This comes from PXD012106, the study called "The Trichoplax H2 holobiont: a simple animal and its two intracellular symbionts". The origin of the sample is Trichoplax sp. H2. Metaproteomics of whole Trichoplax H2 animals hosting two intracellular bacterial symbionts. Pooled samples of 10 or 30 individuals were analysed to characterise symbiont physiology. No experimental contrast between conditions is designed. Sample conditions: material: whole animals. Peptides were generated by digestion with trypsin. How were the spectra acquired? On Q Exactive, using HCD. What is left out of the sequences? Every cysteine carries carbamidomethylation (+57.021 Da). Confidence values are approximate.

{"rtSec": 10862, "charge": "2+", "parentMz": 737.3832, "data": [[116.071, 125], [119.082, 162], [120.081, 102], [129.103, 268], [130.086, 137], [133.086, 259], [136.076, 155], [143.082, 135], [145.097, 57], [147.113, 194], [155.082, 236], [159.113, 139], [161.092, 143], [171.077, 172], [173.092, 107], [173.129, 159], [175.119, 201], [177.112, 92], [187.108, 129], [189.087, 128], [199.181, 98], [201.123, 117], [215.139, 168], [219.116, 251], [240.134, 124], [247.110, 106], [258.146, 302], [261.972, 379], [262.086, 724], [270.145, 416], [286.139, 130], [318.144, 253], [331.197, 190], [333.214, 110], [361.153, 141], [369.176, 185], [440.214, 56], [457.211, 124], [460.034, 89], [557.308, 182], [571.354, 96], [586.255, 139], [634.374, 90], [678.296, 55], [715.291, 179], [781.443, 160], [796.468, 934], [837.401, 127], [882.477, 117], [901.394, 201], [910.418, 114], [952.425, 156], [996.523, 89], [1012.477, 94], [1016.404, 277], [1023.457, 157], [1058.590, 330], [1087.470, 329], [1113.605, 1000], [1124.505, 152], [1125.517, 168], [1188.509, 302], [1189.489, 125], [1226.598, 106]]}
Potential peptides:
#1 TCVPGYPGAPVSIR, 0.90
Molecular formula: C65H104N18O19S
Precursor mass error: +4.9 ppm
Bonds covered: 5 of 13
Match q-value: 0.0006
Residues the ladder does not order: T1-C2, P4-Y6, P7-A9, P10-I13
Fragment ions:
175.119	y1
571.354	y5
796.468	y8
1113.605	y11
557.308	y11^2+
262.086	b2
361.153	b3
678.296	b6
318.144	int PGY
136.076	imm. Y